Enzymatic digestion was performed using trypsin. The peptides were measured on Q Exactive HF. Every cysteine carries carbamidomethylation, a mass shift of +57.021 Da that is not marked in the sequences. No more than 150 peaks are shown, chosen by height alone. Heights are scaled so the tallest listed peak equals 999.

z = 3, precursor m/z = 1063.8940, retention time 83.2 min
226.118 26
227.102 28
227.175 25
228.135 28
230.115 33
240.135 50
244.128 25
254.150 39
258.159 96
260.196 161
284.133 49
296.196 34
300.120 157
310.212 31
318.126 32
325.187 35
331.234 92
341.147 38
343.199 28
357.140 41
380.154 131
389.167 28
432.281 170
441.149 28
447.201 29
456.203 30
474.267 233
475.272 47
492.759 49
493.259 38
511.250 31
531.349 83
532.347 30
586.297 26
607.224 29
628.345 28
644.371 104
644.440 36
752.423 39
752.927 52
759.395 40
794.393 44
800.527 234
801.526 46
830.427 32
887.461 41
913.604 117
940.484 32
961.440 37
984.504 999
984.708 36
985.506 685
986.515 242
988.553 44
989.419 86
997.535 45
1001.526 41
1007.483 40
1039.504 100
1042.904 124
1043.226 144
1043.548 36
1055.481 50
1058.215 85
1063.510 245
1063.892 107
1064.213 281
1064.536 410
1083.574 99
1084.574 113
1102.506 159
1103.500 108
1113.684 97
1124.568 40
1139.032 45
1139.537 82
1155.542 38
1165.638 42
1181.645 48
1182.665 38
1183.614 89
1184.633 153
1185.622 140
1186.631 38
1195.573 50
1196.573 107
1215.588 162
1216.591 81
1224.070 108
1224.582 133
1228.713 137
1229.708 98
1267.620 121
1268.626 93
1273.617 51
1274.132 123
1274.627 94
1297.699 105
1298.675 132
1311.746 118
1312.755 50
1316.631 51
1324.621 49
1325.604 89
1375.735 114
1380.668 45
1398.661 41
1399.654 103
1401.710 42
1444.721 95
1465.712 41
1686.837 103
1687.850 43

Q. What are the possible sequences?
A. STEADDNKQLLTQLEKM[+15.9949]DEAIGVIVTAIK, firm

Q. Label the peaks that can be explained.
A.
| m/z | ion |
|---|---|
| 260.196 | y2 |
| 331.234 | y3 |
| 432.281 | y4 |
| 531.349 | y5 |
| 644.440 | y6 |
| 800.527 | y8 |
| 913.604 | y9 |
| 1113.684 | y11 |
| 1228.713 | y12 |
| 1375.735 | y13 |
| 752.423 | y14²⁺ |
| 318.126 | b3 |
| 389.167 | b4 |
| 989.419 | b9 |
| 1102.506 | b10 |
| 1215.588 | b11 |
| 1316.631 | b12 |
| 1686.837 | b15 |
| 1139.032 | b20²⁺ |
| 1195.573 | b21²⁺ |
| 1224.070 | b22²⁺ |
| 1273.617 | b23²⁺ |
| 1465.712 | b27²⁺ |
| 1311.746 | y13-CH4SO |
| 300.120 | b3-H2O |
| 1058.215 | p-NH3³⁺ |
| 1063.892 | p³⁺ |
| 325.187 | int LTQ-H2O |
| 343.199 | int LTQ |
| 752.927 | y14²⁺ M+1 |
| 801.526 | y8 M+1 |
| 1103.500 | b10 M+1 |
| 1139.537 | b20²⁺ M+1 |
| 1216.591 | b11 M+1 |
| 1224.582 | b22²⁺ M+1 |
| 1229.708 | y12 M+1 |
| 1312.755 | y13-CH4SO M+1 |
| 1687.850 | b15 M+1 |